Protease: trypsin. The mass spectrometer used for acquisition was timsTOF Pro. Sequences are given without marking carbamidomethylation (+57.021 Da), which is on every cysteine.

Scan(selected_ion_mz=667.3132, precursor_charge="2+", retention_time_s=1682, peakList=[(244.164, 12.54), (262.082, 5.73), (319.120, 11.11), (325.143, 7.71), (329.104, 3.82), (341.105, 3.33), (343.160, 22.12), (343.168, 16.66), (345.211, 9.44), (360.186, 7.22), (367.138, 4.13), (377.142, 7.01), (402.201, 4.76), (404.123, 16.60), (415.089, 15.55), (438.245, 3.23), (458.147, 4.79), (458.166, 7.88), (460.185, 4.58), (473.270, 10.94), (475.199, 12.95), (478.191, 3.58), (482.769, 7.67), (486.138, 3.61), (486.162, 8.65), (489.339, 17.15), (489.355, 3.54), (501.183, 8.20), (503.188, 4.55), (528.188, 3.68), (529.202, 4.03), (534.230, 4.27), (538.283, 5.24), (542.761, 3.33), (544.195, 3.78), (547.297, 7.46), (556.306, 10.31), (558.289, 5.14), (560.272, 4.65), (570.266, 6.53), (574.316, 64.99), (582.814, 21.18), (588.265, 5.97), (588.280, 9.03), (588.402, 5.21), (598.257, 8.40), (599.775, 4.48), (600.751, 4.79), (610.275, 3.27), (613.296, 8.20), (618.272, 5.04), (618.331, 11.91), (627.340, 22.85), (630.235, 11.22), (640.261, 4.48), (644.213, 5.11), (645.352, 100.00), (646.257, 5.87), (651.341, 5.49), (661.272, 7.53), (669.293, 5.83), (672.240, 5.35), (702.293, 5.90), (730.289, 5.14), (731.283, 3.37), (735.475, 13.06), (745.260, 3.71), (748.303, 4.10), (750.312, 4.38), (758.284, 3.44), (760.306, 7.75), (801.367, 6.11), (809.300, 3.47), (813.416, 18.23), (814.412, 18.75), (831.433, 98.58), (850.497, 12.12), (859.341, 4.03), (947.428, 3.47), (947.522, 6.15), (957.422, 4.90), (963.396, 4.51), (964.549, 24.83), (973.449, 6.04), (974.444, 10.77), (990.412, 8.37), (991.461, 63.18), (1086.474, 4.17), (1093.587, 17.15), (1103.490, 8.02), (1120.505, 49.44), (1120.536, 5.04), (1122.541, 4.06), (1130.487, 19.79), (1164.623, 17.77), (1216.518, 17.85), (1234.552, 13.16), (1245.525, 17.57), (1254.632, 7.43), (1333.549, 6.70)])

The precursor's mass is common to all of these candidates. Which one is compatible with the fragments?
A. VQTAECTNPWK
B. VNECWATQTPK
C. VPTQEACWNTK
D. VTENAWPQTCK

Candidate B, VNECWATQTPK. Totals of matched b and y ions: 1 for A, 12 for B, 2 for C and 1 for D.

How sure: 0.99
Labelled peaks: {"y2": 244.164, "b3": 343.160, "y3": 345.211, "internal NEC": 404.123, "y4": 473.270, "b4-NH3": 486.162, "b4": 503.188, "y5-H2O": 556.306, "y5": 574.316, "y6-H2O": 627.340, "y6": 645.352, "b5-NH3": 672.240, "b6": 760.306, "y7-H2O": 813.416, "y7-NH3": 814.412, "y7": 831.433, "y8-H2O": 973.449, "y8-NH3": 974.444, "y8": 991.461, "y9": 1120.505, "y10": 1234.552}